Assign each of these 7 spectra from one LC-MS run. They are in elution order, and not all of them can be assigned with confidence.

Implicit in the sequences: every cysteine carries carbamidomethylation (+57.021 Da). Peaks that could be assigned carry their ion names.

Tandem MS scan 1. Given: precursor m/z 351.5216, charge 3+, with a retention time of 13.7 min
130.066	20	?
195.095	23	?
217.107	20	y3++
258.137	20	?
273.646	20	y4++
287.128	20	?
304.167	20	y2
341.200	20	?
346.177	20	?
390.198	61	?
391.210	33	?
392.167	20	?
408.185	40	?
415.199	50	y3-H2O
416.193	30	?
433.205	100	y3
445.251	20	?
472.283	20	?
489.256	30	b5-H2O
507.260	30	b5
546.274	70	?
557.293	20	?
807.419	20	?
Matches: {"QHAAVLEER": 0.90}
Modified residues: none; Chemical formula: C44H73N15O15

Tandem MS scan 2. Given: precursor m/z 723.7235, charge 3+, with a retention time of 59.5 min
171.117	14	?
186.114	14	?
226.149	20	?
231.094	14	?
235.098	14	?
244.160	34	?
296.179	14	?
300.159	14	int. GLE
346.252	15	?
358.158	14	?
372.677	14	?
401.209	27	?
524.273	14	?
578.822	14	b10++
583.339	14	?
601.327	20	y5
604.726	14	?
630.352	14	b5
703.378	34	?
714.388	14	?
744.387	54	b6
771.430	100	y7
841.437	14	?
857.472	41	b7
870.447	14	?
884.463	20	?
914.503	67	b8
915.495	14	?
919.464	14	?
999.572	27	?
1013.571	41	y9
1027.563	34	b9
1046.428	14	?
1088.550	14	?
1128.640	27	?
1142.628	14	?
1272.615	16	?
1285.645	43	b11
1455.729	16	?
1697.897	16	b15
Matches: {"RPFTQNLGLEELGIELDPK": 0.90}
Modified residues: none; Chemical formula: C97H157N25O31

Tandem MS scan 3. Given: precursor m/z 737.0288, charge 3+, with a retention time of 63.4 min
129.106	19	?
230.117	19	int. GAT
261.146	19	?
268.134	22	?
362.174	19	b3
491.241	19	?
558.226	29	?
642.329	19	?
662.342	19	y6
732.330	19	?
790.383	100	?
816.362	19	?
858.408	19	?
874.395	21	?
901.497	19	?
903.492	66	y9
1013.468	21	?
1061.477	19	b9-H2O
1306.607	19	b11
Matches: {"VFDEIETNMNLIGATAVEDK": 0.60}

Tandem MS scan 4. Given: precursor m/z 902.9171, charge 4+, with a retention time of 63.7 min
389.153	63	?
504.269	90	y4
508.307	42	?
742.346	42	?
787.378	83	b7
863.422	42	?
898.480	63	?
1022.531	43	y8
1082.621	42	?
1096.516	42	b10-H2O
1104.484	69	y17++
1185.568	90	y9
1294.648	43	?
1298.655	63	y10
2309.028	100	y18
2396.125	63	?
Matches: {"TVVVNCNPETVSTDFDECDKLYFEELSLER": 0.60}

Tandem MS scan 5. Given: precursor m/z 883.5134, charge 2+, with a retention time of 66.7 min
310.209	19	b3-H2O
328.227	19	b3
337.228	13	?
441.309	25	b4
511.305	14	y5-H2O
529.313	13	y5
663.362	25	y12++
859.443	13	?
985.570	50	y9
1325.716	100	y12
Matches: {"ITIIPQDPVLFPGSLR": 0.90}
Modified residues: none; Chemical formula: C83H136N20O22

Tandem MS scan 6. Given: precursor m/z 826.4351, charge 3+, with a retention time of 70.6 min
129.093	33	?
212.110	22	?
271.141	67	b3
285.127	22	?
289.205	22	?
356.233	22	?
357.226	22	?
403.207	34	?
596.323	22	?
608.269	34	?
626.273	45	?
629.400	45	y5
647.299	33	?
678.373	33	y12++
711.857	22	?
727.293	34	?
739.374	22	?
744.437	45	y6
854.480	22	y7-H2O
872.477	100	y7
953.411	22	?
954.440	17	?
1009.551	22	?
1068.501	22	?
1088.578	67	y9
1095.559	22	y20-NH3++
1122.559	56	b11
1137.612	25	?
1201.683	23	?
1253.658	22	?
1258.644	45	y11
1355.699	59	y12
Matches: {"GVNLPNAEVDLPGLSEQDLLDLR": 0.90}
Modified residues: none; Chemical formula: C107H177N29O38

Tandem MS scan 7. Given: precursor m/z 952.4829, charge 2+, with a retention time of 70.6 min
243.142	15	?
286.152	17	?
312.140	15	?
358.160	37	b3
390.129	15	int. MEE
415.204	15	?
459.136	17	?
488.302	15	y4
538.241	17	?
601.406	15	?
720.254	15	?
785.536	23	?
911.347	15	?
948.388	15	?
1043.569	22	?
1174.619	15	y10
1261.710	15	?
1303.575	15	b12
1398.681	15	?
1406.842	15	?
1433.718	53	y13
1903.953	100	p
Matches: {"IEDLGDSMEEALILDIK": 0.90}
Modified residues: none; Chemical formula: C82H138N18O31S

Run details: The biological material was derived from Mus musculus. The study asks how dysbiosis (altered gut flora, for example after antibiotic treatment) changes protein levels in mouse liver and kidney, focusing on drug-metabolizing enzymes and transporters relevant to pharmacokinetics. Sample conditions: material: liver. Peptides were produced with trypsin as the protease. MS instrument: TripleTOF 5600.